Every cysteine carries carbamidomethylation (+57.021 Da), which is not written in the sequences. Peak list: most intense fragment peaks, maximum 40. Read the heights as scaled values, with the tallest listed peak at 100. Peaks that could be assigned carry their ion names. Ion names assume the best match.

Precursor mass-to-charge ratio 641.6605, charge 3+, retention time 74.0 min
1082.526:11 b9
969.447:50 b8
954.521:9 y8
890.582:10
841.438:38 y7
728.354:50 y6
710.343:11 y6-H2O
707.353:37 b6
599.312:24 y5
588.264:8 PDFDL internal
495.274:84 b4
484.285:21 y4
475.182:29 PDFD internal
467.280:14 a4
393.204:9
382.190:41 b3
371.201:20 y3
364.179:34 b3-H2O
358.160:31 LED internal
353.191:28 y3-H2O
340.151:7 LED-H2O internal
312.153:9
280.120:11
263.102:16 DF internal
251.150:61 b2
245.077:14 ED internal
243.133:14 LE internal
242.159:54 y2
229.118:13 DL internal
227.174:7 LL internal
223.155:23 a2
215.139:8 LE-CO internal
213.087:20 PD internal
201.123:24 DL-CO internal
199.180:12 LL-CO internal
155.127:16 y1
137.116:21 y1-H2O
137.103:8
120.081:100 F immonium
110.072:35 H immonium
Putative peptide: HLMLPDFDLLEDIESK[Label:13C(6)15N(2)]
P(correct): 0.99
Monoisotopic mass: 1921.9587 Da
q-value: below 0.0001
Source protein: X-ray repair cross-complementing protein 5 (XRCC5, P13010)
Species: Homo sapiens
Precursor neutral mass: 1921.960 Da
Order not fixed by the main ion series: H1-L2, P5-D6, F7-D8

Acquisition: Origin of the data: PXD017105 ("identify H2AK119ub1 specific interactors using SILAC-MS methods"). The sample originates from Homo sapiens. Sample details: strain: HEK293T; material: nuclear extract pull-down; extract: mononucleosome pull-down, in-gel digest; bait: H2AK119ub1 mononucleosome and unmodified H2A mononucleosome mixed. Digestion enzyme: trypsin. Instrument: Q Exactive, HCD.